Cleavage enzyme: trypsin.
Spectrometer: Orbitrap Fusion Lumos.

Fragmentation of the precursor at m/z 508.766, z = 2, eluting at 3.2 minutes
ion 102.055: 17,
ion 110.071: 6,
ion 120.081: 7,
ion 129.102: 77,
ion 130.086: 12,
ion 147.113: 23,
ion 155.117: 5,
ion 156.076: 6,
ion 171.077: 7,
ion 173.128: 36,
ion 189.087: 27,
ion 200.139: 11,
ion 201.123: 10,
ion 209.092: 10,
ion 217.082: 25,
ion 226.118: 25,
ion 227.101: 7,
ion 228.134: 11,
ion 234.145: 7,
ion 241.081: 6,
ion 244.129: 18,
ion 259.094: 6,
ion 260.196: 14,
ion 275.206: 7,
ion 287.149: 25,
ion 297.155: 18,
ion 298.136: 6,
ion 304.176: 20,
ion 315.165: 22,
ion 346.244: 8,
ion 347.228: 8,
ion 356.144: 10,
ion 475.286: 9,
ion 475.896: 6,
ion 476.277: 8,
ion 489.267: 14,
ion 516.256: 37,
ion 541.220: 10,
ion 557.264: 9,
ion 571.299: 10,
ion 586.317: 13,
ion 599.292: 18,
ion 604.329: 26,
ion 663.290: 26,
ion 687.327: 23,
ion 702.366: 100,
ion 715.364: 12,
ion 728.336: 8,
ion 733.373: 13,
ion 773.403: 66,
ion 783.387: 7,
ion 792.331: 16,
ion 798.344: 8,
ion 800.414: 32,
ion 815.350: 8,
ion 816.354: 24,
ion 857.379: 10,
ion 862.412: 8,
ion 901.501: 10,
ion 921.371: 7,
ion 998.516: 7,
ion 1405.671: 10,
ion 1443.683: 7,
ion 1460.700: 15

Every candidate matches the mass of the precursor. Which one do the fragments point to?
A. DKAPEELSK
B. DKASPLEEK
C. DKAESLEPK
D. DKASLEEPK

Candidate A, DKAPEELSK. b and y ions matched to peaks: 9 for A, 6 for B, 6 for C and 6 for D.

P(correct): 0.99
Peak assignments:
102.055 → E immonium
129.102 → y1-H2O
130.086 → y1-NH3
147.113 → y1
226.118 → b2-H2O
227.101 → b2-NH3
234.145 → y2
244.129 → b2
297.155 → b3-H2O
298.136 → b3-NH3
315.165 → b3
347.228 → y3
356.144 → internal PEE
702.366 → y6
773.403 → y7
783.387 → b7
901.501 → y8